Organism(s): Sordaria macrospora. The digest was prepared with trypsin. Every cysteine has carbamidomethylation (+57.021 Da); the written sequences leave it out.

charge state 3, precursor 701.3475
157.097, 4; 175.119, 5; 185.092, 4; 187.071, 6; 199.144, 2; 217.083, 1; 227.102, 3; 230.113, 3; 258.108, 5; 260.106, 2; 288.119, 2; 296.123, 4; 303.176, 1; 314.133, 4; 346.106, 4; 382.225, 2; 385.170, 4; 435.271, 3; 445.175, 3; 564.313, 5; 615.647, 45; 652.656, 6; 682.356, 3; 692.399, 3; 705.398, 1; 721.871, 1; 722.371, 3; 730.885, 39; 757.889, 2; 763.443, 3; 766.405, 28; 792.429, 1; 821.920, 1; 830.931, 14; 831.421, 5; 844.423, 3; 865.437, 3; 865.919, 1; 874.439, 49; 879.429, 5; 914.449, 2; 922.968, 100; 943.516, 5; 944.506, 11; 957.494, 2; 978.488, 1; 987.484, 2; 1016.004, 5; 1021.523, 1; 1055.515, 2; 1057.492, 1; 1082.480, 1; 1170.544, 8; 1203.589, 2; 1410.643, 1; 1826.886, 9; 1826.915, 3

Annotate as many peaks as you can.
175.119 is y1, 435.271 is y3, 564.313 is y4, 692.399 is y5, 763.443 is y6, 382.225 is y6++, 1021.523 is y8, 682.356 is y10++, 730.885 is y11++, 766.405 is y12++, 830.931 is y13++, 874.439 is y14++, 922.968 is y15++, 615.647 is y15+++, 987.484 is y16++, 1016.004 is y17++, 258.108 is b3, 1410.643 is b13, 721.871 is y11-H2O++, 722.371 is y11-NH3++, 757.889 is y12-NH3++, 821.920 is y13-H2O++, 865.437 is y14-H2O++, 865.919 is y14-NH3++, 1826.915 is y15-H2O, 914.449 is y15-NH3++, 978.488 is y16-H2O++, 230.113 is a3, 157.097 is internal-PS-CO, 185.092 is internal-PS, 187.071 is internal-GE, 217.083 is internal-SE, 227.102 is internal-EP, 288.119 is internal-SEA, 296.123 is internal-EPS-H2O, 314.133 is internal-EPS, 385.170 is internal-PSEA

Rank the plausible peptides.
AGEPSEAPWREEAKEFLR (confidence 0.99)